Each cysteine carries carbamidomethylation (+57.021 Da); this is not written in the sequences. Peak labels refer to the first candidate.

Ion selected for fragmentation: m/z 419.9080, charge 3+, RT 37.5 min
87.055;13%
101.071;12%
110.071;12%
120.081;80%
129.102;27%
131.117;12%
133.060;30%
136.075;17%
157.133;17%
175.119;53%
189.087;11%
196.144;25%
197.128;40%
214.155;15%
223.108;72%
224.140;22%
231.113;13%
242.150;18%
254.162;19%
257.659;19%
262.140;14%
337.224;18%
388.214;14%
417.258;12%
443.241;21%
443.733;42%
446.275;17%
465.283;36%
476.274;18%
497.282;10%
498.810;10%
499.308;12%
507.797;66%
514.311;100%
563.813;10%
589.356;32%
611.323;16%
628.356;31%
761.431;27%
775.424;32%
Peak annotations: 175.119 -> y1; 417.258 -> y3; 514.311 -> y4; 257.659 -> y4^2; 628.356 -> y5; 775.424 -> y6; 388.214 -> y6^2; 242.150 -> b2; 497.282 -> y4-NH3; 611.323 -> y5-NH3; 443.733 -> y7-NH3^2; 224.140 -> b2-H2O; 337.224 -> b3-H2O; 465.283 -> b4-H2O; 101.071 -> a1; 214.155 -> a2; 87.055 -> immonium N; 120.081 -> immonium F
Candidates, best first:
1. QLLQFNPNKR, probability 99%
Modified residues: none | Calculated mass: 1256.6990 Da | Error: +2.6 ppm | Share of listed intensity explained: 51% | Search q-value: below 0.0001 | Species: Toxoplasma gondii

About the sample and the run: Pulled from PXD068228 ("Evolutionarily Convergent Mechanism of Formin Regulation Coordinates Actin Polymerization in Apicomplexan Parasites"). The sample originates from Toxoplasma gondii ME49. Experimental condition: strain: ME49; extract: in-gel tryptic digest. Enzyme: trypsin. The peptides were measured on Orbitrap Eclipse.